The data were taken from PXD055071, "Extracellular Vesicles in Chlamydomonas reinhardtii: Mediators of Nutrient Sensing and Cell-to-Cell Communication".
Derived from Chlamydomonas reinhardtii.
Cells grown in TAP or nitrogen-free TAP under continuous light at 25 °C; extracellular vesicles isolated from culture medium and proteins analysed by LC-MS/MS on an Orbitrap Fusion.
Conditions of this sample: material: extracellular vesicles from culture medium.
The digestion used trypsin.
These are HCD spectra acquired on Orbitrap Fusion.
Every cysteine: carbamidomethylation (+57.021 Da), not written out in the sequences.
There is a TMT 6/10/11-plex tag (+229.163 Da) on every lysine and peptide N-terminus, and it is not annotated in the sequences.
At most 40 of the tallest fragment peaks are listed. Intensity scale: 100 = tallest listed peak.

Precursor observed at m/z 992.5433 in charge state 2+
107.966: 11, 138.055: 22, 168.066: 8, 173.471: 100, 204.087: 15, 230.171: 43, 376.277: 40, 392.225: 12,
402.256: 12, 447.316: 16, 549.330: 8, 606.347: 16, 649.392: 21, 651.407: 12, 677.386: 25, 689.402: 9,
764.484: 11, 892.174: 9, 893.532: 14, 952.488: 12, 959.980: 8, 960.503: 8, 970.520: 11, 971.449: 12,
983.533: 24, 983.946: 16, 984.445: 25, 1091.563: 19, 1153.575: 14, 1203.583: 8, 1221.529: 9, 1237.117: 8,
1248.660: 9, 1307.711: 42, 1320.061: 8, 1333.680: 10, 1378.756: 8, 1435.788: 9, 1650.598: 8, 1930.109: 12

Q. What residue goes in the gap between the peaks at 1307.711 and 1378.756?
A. The separation is 71.045, consistent with alanine (A) at residue mass 71.037.

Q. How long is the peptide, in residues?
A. 15 residues.

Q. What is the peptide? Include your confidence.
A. ATFGAPTTDELGFAK
Confidence in the match: 99%
Close rivals: none in contention

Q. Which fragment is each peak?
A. 376.277 y1; 447.316 y2; 651.407 y4; 764.484 y5; 893.532 y6; 1307.711 y10; 1378.756 y11; 1435.788 y12; 402.256 b2; 549.330 b3; 606.347 b4; 677.386 b5; 1091.563 b9; 1333.680 b11; 649.392 a5; 983.533 prec-H2O^2; 230.171 intact tag

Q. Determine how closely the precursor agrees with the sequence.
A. The m/z calculates to 992.5432, so the error is +0.1 ppm.

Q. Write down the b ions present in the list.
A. b2, b3, b4, b5, b9 and b11.

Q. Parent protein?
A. CCT-theta (CHLRE_03g168450v5, A8IF08), residues 335 to 349.